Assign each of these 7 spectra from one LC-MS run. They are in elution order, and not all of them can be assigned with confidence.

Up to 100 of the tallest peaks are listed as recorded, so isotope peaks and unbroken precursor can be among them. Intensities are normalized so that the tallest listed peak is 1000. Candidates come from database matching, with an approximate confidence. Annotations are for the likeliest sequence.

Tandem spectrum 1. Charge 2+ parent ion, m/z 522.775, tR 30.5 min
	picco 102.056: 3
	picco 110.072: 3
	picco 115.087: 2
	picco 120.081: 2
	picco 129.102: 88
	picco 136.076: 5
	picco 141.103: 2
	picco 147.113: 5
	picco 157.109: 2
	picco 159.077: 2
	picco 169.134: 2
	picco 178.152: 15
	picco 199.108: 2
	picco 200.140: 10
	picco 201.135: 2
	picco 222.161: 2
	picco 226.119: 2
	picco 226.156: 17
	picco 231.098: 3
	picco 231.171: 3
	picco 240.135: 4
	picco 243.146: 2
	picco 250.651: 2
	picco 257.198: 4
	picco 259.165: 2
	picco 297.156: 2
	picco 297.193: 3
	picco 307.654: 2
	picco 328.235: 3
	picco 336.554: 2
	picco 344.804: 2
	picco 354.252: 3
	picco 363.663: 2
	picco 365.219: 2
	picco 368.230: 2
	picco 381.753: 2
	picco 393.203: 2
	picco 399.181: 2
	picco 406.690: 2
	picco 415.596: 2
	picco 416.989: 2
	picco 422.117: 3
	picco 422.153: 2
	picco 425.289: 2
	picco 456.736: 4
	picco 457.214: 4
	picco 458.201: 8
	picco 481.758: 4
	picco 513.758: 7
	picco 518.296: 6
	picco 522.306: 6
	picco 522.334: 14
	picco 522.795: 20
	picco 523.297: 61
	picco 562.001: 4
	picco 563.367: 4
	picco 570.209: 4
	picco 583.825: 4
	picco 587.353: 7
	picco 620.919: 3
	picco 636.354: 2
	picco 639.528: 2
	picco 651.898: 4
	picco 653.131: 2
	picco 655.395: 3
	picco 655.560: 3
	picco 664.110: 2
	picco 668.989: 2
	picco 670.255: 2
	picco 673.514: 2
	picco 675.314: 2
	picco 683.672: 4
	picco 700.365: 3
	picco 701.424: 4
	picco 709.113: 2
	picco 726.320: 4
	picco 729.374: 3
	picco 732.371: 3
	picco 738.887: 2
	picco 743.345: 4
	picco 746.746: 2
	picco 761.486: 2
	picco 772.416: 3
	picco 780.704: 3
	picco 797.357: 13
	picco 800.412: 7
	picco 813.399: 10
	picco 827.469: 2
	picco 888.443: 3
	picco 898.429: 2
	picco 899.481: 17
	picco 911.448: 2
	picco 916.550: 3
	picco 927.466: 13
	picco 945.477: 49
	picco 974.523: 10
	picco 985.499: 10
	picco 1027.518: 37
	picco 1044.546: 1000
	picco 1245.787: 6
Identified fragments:
y2 +IV	231.171
y5 +REA	587.353
y8 +EGD	888.443
b4	458.201
b5++ +R	307.654
b6 +E	743.345
b8 +AI	927.466
b6-NH3	726.320
b6-NH3++	363.663
b7-NH3	797.357
b7-NH3++	399.181
p	1044.546
E immonium	102.056
Possible peptides:
1. REGDREAIV, probability 55%

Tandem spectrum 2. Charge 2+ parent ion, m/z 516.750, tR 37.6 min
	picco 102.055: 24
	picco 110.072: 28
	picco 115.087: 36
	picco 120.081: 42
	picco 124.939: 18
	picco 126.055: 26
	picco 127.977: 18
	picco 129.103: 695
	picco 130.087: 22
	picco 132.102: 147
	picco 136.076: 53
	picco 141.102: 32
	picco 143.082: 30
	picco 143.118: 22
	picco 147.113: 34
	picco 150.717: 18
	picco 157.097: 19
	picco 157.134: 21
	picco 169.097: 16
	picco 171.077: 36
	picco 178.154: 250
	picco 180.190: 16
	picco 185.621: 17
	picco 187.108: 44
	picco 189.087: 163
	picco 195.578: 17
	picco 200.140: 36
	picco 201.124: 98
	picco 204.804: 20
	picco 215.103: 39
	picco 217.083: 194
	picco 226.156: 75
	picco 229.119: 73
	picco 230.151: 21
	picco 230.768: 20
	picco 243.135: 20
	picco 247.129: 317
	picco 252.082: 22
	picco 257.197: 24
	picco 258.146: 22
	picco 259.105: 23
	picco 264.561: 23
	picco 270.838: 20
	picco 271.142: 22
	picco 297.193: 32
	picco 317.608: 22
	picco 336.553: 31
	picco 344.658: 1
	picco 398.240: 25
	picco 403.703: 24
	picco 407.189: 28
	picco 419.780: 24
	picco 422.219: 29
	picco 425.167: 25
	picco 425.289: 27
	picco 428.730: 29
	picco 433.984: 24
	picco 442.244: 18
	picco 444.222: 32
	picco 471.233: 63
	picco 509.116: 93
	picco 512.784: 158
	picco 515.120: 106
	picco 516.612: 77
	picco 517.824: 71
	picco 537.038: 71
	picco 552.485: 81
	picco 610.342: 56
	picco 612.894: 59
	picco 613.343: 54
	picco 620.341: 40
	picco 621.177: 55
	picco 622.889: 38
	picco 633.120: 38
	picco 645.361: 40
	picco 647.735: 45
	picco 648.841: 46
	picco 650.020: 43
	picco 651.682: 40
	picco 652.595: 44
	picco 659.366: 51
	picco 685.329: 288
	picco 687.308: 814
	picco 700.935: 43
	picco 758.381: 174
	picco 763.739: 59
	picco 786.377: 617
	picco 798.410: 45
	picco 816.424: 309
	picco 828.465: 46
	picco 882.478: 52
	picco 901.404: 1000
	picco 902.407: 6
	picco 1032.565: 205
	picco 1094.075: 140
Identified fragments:
y1 +L	132.102
y2 +D	247.129
y7	816.424
b2 +SE	217.083
b4 +AR	444.222
b6 +QD	687.308
b7 +V	786.377
b8 +D	901.404
y2-H2O	229.119
y7-H2O	798.410
a2	189.087
a7	758.381
internal DV-CO	187.108
internal DV	215.103
internal ARQD	471.233
E immonium	102.055
b8 M+1	902.407
Possible peptides:
1. SEARQDVDL, probability 90%
Chemical formula: C41H69N13O18; Backbone bonds with an ion: 5 of 8

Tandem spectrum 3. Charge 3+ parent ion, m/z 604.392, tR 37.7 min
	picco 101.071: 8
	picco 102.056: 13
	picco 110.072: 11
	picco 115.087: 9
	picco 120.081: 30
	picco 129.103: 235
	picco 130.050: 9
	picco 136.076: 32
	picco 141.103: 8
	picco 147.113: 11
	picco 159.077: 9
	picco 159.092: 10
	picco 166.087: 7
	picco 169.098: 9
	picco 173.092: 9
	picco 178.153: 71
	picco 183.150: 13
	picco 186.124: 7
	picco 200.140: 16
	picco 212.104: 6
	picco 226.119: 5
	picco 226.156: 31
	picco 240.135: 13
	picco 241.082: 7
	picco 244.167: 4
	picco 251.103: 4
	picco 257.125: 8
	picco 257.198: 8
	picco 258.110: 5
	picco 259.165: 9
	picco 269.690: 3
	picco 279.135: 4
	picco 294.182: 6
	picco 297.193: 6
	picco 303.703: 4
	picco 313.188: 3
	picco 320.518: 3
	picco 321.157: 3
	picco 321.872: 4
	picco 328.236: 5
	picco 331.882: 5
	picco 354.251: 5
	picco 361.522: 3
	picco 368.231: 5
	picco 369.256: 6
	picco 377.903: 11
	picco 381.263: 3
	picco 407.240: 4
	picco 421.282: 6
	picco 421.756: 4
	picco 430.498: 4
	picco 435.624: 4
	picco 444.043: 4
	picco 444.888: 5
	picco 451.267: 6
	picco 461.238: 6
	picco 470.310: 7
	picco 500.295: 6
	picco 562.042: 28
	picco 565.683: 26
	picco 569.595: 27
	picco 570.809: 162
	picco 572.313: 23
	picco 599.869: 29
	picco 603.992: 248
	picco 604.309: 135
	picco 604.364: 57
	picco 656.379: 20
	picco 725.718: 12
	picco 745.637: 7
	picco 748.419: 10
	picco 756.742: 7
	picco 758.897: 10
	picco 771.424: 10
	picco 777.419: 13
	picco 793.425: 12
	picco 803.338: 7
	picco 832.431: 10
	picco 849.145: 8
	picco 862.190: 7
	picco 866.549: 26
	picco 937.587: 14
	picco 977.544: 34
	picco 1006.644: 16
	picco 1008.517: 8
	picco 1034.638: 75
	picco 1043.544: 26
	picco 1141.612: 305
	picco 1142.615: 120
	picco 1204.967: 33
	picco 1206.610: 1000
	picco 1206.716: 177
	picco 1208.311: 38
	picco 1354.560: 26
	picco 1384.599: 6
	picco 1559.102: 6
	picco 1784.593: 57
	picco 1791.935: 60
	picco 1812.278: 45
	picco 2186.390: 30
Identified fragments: -
Possible peptides: unassigned

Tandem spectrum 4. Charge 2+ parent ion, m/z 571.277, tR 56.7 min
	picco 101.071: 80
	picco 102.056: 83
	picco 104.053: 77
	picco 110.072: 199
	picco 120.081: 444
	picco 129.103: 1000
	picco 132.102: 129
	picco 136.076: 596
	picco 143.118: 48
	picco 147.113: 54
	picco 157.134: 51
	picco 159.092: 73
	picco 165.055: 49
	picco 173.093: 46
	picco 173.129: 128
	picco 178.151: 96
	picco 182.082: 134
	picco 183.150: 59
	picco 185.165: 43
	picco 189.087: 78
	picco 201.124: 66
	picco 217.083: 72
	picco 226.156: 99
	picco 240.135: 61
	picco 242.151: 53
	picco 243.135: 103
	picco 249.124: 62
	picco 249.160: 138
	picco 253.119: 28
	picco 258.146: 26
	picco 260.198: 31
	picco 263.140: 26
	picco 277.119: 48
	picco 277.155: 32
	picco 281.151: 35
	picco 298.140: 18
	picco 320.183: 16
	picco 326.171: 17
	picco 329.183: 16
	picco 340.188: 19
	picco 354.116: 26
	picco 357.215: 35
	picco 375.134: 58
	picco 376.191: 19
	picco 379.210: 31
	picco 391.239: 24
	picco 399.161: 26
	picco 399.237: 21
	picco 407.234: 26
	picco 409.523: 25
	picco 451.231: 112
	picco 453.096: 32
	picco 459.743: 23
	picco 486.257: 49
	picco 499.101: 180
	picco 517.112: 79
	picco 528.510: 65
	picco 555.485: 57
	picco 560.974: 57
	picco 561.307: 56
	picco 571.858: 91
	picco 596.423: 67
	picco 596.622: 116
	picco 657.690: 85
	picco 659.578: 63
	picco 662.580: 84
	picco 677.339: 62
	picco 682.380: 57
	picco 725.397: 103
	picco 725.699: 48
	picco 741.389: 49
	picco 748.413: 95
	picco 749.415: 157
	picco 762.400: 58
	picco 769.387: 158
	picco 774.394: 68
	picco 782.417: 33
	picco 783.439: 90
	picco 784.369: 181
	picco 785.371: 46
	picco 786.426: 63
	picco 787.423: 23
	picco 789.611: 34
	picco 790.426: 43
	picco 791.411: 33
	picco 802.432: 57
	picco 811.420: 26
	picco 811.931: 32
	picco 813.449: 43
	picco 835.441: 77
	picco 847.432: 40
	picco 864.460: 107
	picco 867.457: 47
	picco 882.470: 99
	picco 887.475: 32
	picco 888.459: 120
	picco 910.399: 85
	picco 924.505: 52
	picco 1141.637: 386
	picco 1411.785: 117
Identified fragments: -
Possible peptides: no confident match

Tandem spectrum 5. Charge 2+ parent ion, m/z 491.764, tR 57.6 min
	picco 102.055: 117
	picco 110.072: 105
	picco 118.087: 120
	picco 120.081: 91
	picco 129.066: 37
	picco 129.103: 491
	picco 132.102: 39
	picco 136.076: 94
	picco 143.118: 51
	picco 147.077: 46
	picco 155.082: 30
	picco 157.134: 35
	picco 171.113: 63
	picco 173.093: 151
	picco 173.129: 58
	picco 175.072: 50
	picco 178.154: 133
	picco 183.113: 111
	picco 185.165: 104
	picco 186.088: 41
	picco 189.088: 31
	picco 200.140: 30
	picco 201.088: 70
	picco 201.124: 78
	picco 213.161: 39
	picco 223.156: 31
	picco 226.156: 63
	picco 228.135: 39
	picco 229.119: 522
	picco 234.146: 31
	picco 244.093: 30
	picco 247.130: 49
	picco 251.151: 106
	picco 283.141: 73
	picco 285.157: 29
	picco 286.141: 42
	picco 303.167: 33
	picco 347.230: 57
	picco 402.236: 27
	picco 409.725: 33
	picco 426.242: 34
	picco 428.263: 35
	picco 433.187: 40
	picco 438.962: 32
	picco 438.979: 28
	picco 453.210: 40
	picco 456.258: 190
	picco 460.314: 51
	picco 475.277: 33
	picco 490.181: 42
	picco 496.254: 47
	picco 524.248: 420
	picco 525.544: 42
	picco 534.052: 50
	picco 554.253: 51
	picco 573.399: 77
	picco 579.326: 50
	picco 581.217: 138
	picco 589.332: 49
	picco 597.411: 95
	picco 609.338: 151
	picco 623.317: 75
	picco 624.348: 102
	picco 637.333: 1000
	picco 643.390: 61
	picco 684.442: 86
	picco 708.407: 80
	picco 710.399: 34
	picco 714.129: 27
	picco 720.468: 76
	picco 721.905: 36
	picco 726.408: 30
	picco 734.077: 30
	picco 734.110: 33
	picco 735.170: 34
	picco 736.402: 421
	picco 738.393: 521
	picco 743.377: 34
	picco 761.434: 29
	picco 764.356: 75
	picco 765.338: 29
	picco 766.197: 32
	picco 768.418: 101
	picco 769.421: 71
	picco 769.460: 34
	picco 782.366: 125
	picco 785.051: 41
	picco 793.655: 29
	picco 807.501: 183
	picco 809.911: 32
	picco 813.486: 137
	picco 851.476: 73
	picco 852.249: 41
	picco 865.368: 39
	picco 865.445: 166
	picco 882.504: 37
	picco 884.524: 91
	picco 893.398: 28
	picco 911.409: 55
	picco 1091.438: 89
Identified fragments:
y1 +V	118.087
y2 +E	247.130
b2 +HL	251.151
b4 +SD	453.210
b5 +A	524.248
b6 +I	637.333
b7 +V	736.402
b8 +E	865.445
y2-H2O	229.119
a2	223.156
a5	496.254
a6	609.338
a7	708.407
E immonium	102.055
H immonium	110.072
Possible peptides:
1. HLSDAIVEV, probability 90%
Chemical formula: C43H71N11O15; Backbone bonds with an ion: 6 of 8

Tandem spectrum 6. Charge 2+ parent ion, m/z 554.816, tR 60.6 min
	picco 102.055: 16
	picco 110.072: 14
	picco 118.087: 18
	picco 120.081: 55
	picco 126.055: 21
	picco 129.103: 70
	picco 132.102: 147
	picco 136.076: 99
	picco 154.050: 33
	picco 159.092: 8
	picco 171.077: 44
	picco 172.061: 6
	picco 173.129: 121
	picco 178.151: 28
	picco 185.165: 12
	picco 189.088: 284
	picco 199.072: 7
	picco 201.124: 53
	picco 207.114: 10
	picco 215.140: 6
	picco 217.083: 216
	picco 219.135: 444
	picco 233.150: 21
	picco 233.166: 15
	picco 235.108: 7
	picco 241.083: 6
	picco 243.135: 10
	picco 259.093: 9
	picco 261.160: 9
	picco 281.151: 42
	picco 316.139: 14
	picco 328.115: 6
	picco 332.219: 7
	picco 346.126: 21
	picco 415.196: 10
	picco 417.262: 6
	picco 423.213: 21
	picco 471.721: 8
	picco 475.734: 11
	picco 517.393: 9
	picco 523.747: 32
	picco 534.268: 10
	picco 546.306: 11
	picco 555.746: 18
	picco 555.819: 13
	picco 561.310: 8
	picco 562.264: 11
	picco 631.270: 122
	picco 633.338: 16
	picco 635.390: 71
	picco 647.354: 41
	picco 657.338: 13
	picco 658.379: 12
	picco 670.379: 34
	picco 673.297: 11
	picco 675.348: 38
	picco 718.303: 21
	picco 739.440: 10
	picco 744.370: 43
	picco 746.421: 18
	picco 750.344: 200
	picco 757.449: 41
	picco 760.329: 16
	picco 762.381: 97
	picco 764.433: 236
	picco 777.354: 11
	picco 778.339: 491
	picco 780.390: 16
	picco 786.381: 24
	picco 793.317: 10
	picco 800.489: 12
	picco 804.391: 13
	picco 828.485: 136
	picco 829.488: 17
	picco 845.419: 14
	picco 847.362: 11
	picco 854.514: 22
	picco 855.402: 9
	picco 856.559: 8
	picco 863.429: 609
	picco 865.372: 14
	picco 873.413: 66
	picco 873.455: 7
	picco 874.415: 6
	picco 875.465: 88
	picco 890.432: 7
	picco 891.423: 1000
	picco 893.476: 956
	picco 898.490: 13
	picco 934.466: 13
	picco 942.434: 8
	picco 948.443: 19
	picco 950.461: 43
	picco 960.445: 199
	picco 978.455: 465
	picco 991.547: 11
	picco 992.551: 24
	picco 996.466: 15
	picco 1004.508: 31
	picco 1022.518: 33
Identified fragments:
y1 +V	118.087
y2 +Y	281.151
b6	658.379
b7 +V	757.449
b8 +A	828.485
b9 +Y	991.547
b7-H2O	739.440
a8	800.489
p-NH3++	546.306
Y immonium	136.076
b8 M+1	829.488
Possible peptides:
1. KILDTSVAYV, probability 65%
Likely co-fragmented peptide: SEEERFISI, charge 2, m/z 555.28; its peaks: y1 132.102, b2 217.083, y2 219.135, y3 332.219, b3 346.126, b5 631.270, y5 635.390, y6 764.433, b6 778.339, b7 891.423, y7 893.476, b8 978.455, y8 1022.518

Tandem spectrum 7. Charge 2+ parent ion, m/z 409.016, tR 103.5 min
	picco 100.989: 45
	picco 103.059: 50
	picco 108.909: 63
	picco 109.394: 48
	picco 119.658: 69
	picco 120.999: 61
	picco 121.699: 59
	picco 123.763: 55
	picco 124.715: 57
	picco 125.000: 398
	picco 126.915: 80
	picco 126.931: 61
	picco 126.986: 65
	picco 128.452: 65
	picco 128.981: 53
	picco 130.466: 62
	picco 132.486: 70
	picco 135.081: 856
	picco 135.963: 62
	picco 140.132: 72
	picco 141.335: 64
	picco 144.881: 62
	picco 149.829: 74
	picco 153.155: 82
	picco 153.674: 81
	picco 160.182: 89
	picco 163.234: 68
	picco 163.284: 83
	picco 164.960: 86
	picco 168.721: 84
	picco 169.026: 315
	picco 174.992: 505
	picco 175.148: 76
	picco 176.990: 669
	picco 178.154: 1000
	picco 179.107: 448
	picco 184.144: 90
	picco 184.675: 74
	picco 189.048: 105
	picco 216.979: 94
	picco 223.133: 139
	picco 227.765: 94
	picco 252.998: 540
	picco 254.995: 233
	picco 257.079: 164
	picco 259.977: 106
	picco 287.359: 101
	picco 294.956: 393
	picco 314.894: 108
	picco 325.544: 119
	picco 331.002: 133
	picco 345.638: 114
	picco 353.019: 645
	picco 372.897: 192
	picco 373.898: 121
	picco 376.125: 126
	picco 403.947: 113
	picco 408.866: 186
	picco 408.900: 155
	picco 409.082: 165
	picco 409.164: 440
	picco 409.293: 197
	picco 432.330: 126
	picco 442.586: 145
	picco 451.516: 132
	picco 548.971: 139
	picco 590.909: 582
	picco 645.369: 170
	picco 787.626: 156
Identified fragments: -
Possible peptides: not identified

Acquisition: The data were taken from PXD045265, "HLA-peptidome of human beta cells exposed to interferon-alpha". Organism: Homo sapiens. Immunopeptidomics of the human ECN90 beta-cell line, resting or exposed to interferon-alpha, to see how the cytokine changes the HLA class I peptide repertoire. Only interferon-alpha-treated runs are present in this subset, with biological replicates split into odd and even HPLC fractions. Sample details: strain: ECN90 beta-cell line; material: pancreatic beta cells; treatment: interferon-alpha; fraction: even HPLC fractions pool. Digestion protocol: none (no protease). Run on Q Exactive HF.